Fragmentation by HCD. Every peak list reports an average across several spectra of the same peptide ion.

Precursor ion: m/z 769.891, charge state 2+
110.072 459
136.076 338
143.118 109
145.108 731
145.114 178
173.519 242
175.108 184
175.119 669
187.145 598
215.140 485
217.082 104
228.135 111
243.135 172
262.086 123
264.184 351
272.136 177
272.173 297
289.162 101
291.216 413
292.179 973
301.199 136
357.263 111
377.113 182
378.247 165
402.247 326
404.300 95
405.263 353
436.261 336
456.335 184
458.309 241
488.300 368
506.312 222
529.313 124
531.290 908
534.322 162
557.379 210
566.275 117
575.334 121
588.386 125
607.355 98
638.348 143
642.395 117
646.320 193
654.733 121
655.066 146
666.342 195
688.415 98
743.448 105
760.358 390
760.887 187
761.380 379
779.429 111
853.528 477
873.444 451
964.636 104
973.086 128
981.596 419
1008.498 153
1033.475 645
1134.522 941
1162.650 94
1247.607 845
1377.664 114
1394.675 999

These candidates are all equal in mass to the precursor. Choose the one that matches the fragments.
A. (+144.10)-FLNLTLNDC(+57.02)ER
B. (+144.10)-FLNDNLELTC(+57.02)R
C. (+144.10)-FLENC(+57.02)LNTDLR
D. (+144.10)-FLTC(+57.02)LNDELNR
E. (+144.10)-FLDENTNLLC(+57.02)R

(D)
In terms of matched b and y ions, the counts are 5 for A, 5 for B, 6 for C, 16 for D and 5 for E.

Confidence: very strong
Annotated peaks: 145.108 cleaved tag, 175.119 y1, 187.145 internal-LT-CO, 215.140 internal-LT, 228.135 internal-LN, 243.135 internal-EL, 262.086 internal-TC(+57.02), 264.184 a1, 272.136 y2-NH3, 289.162 y2, 292.179 b1, 402.247 y3, 405.263 b2, 488.300 b3-H2O, 506.312 b3, 531.290 y4, 638.348 a4, 646.320 y5, 666.342 b4, 760.358 y6, 760.887 parent-H2O++, 761.380 parent-NH3++, 779.429 b5, 873.444 y7, 1008.498 b7, 1033.475 y8, 1134.522 y9, 1247.607 y10